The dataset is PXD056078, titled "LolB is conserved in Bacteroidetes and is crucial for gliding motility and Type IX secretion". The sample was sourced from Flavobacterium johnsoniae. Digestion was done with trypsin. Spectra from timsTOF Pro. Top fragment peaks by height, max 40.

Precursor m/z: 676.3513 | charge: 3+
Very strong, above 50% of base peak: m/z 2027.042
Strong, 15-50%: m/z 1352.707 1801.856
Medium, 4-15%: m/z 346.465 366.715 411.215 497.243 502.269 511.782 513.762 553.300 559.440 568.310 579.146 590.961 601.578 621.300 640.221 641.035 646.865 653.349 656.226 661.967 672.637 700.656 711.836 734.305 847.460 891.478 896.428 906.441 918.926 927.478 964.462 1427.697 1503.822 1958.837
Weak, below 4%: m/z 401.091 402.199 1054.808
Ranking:
1) DKNNLHVTVDSSITNELK (prob. 60%)
Labelled peaks: 891.478 y8; 553.300 y10²⁺ +VD; 653.349 y12²⁺ +VT; 411.215 b7²⁺; 502.269 b9-H2O²⁺; 2027.042 precursor